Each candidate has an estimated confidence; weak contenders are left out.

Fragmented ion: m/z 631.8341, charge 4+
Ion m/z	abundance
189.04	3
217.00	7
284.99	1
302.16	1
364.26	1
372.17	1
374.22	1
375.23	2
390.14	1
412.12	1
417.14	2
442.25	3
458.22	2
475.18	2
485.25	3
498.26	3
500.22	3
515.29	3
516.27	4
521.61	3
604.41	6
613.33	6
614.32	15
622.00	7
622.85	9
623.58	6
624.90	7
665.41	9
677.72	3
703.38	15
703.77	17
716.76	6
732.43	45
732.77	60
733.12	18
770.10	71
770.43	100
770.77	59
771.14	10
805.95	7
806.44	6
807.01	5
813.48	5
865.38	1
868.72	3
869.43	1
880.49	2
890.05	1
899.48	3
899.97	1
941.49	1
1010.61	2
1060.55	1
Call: SEISDLLRPEHYDLEVLSPRR
Chance of being right: 90%
Mods: none; Monoisotopic mass: 2523.3082 Da; Mass error: -0.3 ppm; Matched intensity: 39%; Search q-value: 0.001; Organism: Acidithiobacillus caldus; Measured neutral mass: 2523.307 Da; Order not shown by the fragments: S1-E2, L6-R8, P9-D13, L14-E15, V16-L17, S18-R21
Fragment assignments: 770.43: y19^3, 732.77: y18^3, 703.77: y17^3, 665.41: y16^3, 217.00: b2, 805.95: y13^2, 899.48: b15^2, 189.04: a2, 485.25: y8^2, 515.29: y4, 498.26: y4-NH3, 417.14: b4

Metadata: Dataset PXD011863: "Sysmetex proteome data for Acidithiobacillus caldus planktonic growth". Sample source (organism): Acidithiobacillus caldus. The sample: material: planktonic cells. Proteolysis was carried out with trypsin. These spectra were measured on LTQ Orbitrap Elite. Fragment masses are of low resolution, good to about 0.5 m/z.